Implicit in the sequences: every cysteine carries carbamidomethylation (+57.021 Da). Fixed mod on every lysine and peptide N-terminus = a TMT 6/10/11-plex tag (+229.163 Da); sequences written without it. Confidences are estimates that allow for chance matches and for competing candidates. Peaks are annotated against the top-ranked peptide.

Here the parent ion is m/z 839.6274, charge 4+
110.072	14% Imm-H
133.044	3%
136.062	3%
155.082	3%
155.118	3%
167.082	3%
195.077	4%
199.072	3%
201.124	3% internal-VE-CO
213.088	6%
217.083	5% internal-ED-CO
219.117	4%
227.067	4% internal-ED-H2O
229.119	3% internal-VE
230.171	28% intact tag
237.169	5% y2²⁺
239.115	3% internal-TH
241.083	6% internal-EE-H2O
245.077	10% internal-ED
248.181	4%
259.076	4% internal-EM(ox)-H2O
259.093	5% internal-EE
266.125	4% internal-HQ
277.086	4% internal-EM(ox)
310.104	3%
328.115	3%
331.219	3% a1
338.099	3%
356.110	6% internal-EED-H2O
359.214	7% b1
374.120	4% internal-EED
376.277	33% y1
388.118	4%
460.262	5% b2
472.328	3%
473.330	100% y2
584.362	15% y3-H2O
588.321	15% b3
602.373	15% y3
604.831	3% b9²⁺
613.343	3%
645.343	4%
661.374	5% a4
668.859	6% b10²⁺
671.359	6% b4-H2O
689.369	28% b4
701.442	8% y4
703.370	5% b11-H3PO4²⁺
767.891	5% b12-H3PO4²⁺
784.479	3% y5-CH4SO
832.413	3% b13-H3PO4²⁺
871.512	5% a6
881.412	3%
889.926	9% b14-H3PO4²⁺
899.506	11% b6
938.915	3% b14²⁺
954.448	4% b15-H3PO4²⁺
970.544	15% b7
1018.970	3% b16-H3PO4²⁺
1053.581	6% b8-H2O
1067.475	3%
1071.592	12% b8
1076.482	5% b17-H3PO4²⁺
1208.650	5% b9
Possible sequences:
1. ETQTPLATHQS(ph)EEDEEDEEM(ox)VEPK (99%)
Modified residues: phosphorylation on S11 and oxidation on M20 | Chemical formula: C130[13C]8H218N31[15N]2O59PS | Error: +1.9 ppm | Backbone bonds with an ion: 14 of 23 | Measured neutral mass: 3354.480 Da | Stretches of unproven order: P5-L6, S11-D14, E15-M20

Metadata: This sample is of Mus musculus origin.